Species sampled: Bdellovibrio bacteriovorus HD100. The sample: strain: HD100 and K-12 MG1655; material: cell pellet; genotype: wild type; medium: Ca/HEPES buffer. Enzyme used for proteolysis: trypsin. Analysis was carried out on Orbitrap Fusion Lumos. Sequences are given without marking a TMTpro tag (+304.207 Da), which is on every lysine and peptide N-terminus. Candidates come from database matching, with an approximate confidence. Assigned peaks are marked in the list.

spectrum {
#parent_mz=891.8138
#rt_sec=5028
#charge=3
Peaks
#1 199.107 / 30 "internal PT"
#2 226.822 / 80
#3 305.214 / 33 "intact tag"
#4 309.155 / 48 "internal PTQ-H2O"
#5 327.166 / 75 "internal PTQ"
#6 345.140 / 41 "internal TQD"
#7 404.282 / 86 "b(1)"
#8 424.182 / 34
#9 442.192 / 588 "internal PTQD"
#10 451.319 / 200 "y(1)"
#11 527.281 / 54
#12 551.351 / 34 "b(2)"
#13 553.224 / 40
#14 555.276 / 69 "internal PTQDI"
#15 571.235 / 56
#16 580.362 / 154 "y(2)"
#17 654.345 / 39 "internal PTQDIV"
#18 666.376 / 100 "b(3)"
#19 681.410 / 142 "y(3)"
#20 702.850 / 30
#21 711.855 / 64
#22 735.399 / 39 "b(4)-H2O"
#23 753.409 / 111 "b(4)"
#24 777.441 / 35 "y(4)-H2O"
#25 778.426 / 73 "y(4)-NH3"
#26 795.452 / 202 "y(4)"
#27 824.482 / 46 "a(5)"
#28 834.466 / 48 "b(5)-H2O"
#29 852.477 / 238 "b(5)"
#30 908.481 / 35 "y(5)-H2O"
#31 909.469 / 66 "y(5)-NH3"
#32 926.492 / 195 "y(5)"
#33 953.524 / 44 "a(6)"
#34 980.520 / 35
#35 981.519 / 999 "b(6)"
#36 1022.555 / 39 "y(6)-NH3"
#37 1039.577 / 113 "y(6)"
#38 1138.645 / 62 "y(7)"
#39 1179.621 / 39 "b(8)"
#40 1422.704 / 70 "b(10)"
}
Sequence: VFDSVEPTQDIVIMNTEK
Posterior probability: 99%
Molecular formula: C106[13C]14H195N23[15N]4O38S
Theoretical neutral mass: 2672.4228 Da
Matched intensity: 91%
Bond coverage: 15 of 17
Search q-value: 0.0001
Measured neutral mass: 2672.420 Da